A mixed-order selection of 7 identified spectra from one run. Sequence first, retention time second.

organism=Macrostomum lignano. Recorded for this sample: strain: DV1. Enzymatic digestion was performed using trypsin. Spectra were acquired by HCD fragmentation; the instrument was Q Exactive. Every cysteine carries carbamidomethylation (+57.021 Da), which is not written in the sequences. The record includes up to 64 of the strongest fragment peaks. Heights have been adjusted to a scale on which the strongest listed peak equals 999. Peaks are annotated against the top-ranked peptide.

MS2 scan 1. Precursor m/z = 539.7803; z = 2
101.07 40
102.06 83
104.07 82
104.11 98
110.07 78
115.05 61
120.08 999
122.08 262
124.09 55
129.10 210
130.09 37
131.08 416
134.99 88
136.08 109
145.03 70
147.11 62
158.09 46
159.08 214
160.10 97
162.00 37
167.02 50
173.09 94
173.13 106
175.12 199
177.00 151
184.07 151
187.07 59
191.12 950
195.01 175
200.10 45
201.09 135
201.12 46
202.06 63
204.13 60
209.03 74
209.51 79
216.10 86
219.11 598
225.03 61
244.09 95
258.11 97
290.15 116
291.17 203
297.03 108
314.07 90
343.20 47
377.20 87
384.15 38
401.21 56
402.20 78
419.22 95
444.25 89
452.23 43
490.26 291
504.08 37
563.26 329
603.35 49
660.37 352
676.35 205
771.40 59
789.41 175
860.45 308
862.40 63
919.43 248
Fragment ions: 147.11 is y1, 204.13 is y2, 291.17 is y3, 419.22 is y4, 490.26 is y5, 603.35 is y6, 660.37 is y7, 789.41 is y8, 860.45 is y9, 219.11 is b2, 290.15 is b3, 129.10 is y1-H2O, 130.09 is y1-NH3, 401.21 is y4-H2O, 402.20 is y4-NH3, 771.40 is y8-H2O, 191.12 is a2, 159.08 is int EG-CO, 173.09 is int AE-CO, 187.07 is int EG, 200.10 is int AQ, 201.09 is int AE, 216.10 is int QS, 258.11 is int AEG, 101.07 is immonium Q, 102.06 is immonium E, 120.08 is immonium F
Plausible peptides:
- AFAEGIAQSGK [99%]
Elution time: 27.8 minutes

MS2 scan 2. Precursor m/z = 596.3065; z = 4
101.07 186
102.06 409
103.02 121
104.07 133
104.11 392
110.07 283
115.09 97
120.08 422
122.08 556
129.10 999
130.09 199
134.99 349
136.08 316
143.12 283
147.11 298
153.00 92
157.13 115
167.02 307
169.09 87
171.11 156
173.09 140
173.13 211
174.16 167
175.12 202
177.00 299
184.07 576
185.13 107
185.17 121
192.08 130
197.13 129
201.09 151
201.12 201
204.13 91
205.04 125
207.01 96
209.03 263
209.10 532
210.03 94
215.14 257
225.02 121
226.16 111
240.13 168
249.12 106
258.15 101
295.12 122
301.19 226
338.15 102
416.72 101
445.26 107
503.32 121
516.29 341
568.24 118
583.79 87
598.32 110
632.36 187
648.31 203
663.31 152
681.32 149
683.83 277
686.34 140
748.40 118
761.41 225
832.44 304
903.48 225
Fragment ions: 147.11 is y1, 503.32 is y4, 632.36 is y5, 761.41 is y6, 832.44 is y7, 416.72 is y7++, 903.48 is y8, 209.10 is b2, 338.15 is b3, 568.24 is b5, 681.32 is b6, 583.79 is b10++, 648.31 is b11++, 683.83 is b12++, 129.10 is y1-H2O, 130.09 is y1-NH3, 663.31 is b6-H2O, 101.07 is immonium Q, 102.06 is immonium E, 110.07 is immonium H
Plausible peptides:
- AHEETIKQTQEALAAEEEKVK [90%]
Elution time: 35.2 minutes

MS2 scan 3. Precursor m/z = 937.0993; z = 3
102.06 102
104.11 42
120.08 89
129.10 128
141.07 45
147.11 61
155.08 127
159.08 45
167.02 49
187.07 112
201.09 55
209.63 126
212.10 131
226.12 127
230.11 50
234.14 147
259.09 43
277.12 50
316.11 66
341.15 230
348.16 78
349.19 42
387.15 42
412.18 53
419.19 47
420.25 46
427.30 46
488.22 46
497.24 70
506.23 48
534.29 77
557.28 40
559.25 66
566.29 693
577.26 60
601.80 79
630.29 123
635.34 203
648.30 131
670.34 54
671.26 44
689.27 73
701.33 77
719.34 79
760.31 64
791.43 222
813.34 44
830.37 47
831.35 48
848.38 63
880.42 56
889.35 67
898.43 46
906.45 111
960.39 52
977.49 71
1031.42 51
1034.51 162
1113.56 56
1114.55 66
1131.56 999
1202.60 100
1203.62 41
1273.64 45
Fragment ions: 147.11 is y1, 234.14 is y2, 420.25 is y4, 534.29 is y5, 635.34 is y6, 791.43 is y8, 906.45 is y9, 977.49 is y10, 1034.51 is y11, 1131.56 is y12, 566.29 is y12++, 1202.60 is y13, 601.80 is y13++, 1273.64 is y14, 159.08 is b2, 230.11 is b3, 506.23 is b5, 577.26 is b6, 648.30 is b7, 719.34 is b8, 848.38 is b9, 129.10 is y1-H2O, 1113.56 is y12-H2O, 1114.55 is y12-NH3, 557.28 is y12-H2O++, 141.07 is b2-H2O, 212.10 is b3-H2O, 488.22 is b5-H2O, 559.25 is b6-H2O, 630.29 is b7-H2O, 701.33 is b8-H2O, 830.37 is b9-H2O, 155.08 is int PG, 187.07 is int GE, 201.09 is int EA, 226.12 is int APG, 259.09 is int EE, 277.12 is int FE, 316.11 is int GEE, 341.15 is int PGAD, 348.16 is int AFE, 387.15 is int AGEE, 419.19 is int AFEA, 497.24 is int PGADGV, 102.06 is immonium E, 120.08 is immonium F
Plausible peptides:
- GTAFEAAAETGGSAGEEAAPGADGVTNSVSK [99%]
Elution time: 36.4 minutes

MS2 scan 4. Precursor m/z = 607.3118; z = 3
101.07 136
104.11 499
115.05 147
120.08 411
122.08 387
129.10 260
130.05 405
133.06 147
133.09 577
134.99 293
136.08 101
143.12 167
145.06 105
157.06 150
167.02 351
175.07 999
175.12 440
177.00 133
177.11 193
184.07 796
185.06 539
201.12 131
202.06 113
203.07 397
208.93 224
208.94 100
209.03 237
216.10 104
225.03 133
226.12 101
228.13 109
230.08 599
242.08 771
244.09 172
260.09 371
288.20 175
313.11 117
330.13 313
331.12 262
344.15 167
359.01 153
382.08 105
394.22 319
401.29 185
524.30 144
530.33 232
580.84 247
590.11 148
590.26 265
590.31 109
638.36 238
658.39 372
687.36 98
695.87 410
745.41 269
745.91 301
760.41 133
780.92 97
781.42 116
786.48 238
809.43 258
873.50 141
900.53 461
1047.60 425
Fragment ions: 175.12 is y1, 288.20 is y2, 401.29 is y3, 530.33 is y4, 658.39 is y5, 786.48 is y6, 900.53 is y7, 1047.60 is y8, 524.30 is y8++, 580.84 is y9++, 638.36 is y10++, 695.87 is y11++, 745.41 is y12++, 780.92 is y13++, 809.43 is y14++, 203.07 is b2, 260.09 is b3, 331.12 is b4, 687.36 is y11-NH3++, 185.06 is b2-H2O, 242.08 is b3-H2O, 313.11 is b4-H2O, 175.07 is a2, 145.06 is int SG, 216.10 is int SGA, 228.13 is int GAV, 330.13 is int VDD, 344.15 is int DDL, 101.07 is immonium Q, 120.08 is immonium F, 745.91 is y12++ isotope, 781.42 is y13++ isotope
Plausible peptides:
- DSGAVDDLFNKQEILR [99%]
Elution time: 46.6 minutes

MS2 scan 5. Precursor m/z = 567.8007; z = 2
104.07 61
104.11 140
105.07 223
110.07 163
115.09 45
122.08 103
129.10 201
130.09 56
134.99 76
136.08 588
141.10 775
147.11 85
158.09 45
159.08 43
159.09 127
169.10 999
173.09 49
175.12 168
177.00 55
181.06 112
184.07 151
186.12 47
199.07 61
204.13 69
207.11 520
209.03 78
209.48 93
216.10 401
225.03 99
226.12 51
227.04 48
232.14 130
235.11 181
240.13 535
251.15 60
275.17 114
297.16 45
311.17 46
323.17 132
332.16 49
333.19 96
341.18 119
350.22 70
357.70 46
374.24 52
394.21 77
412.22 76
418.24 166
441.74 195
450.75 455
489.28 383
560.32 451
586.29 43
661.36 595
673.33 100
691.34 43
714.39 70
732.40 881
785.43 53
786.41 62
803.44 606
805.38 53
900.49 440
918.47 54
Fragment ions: 175.12 is y1, 232.14 is y2, 418.24 is y4, 489.28 is y5, 560.32 is y6, 661.36 is y7, 732.40 is y8, 803.44 is y9, 900.49 is y10, 450.75 is y10++, 235.11 is b2, 332.16 is b3, 158.09 is y1-NH3, 714.39 is y8-H2O, 357.70 is y8-H2O++, 785.43 is y9-H2O, 786.41 is y9-NH3, 441.74 is y10-H2O++, 207.11 is a2, 141.10 is int AP-CO, 159.08 is int AS, 169.10 is int AP, 173.09 is int AT, 240.13 is int APA, 311.17 is int APAA, 341.18 is int PAAT, 412.22 is int PAATA, 136.08 is immonium Y
Plausible peptides:
- YAPAATAASVGR [99%]
Elution time: 25.2 minutes

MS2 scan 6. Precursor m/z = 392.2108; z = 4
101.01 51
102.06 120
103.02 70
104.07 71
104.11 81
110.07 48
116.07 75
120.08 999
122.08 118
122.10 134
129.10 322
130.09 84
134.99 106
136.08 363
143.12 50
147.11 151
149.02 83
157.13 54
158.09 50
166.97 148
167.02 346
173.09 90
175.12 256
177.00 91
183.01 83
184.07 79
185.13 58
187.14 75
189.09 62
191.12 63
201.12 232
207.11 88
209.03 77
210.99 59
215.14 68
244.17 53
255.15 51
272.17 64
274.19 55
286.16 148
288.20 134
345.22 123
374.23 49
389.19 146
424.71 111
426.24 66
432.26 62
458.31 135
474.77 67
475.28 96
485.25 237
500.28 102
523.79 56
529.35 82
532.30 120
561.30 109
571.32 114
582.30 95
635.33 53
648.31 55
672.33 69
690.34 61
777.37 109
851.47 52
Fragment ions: 147.11 is y1, 432.26 is y3, 561.30 is y4, 690.34 is y5, 777.37 is y6, 389.19 is y6++, 424.71 is y7++, 129.10 is y1-H2O, 130.09 is y1-NH3, 672.33 is y5-H2O, 102.06 is immonium E, 120.08 is immonium F
Plausible peptides:
- LKELSFASEEERK [99%]
Elution time: 28.9 minutes

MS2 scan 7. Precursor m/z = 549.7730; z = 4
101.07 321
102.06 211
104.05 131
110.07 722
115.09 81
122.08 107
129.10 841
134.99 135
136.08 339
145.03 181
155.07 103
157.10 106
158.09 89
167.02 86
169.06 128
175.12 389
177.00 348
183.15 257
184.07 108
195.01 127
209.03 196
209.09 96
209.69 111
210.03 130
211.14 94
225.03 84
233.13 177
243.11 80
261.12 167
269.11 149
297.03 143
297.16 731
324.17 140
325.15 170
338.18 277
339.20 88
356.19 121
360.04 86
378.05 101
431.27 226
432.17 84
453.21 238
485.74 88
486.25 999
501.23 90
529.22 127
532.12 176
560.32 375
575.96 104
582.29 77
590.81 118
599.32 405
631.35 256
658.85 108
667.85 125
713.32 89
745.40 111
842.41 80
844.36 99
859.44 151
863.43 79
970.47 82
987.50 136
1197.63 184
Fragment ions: 175.12 is y1, 431.27 is y3, 560.32 is y4, 631.35 is y5, 745.40 is y6, 859.44 is y7, 987.50 is y8, 1197.63 is y10, 599.32 is y10++, 667.85 is y11++, 863.43 is y14++, 575.96 is y14+++, 243.11 is b3, 842.41 is y7-NH3, 970.47 is y8-NH3, 485.74 is y8-NH3++, 590.81 is y10-NH3++, 658.85 is y11-H2O++, 169.06 is b2-NH3, 324.17 is b4-H2O, 325.15 is b4-NH3, 453.21 is b5-H2O, 713.32 is b7-H2O, 844.36 is b8-H2O, 101.07 is a1, 158.09 is a2, 129.10 is int GV-CO, 157.10 is int GV, 183.15 is int PI-CO, 211.14 is int PI, 233.13 is int PY-CO, 261.12 is int PY, 269.11 is int MH, 339.20 is int PIQ, 432.17 is int YMH, 529.22 is int PYMH, 102.06 is immonium E, 104.05 is immonium M, 110.07 is immonium H, 136.08 is immonium Y
Plausible peptides:
- QGGVEPYMHPIQNNAEQKR [99%]
Elution time: 28.1 minutes